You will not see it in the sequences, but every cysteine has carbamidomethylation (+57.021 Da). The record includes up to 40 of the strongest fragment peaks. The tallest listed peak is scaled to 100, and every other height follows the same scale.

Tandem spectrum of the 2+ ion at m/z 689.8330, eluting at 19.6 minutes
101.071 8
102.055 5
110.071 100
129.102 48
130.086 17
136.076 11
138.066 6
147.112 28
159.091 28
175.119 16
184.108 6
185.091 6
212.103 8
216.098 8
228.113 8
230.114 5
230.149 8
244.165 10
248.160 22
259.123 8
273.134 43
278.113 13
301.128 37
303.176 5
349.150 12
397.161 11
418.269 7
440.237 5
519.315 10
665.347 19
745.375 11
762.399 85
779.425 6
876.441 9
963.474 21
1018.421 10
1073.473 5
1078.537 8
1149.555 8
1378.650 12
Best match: HYNTNTETGLTK
Reliability: 99%
Chemical formula: C58H91N17O22
Share of listed intensity explained: 57%
Cleavages seen: 6 of 11
Species: Schistosoma mansoni
Observed mass: 1377.651 Da
Residues whose order the peaks leave open: H1-Y2, N3-E7
Ion assignments:
101.071 8 unassigned
102.055 5 E immonium
110.071 100 H immonium
129.102 48 y1-H2O
130.086 17 y1-NH3
136.076 11 Y immonium
138.066 6 unassigned
147.112 28 y1
159.091 28 unassigned
175.119 16 unassigned
184.108 6 unassigned
185.091 6 unassigned
212.103 8 unassigned
216.098 8 int(NT)
228.113 8 unassigned
230.114 5 unassigned
230.149 8 y2-H2O
244.165 10 unassigned
248.160 22 y2
259.123 8 unassigned
273.134 43 a2
278.113 13 int(YN)
301.128 37 b2
303.176 5 unassigned
349.150 12 unassigned
397.161 11 b3-H2O
418.269 7 y4
440.237 5 unassigned
519.315 10 y5
665.347 19 unassigned
745.375 11 unassigned
762.399 85 unassigned
779.425 6 unassigned
876.441 9 unassigned
963.474 21 unassigned
1018.421 10 b9
1073.473 5 unassigned
1078.537 8 y10
1149.555 8 unassigned
1378.650 12 precursor

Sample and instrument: The sample was taken from Schistosoma mansoni. The sample: material: male posterior third (back end); time: adult, 45 days after mouse infection; sex: male. Cleaved with trypsin.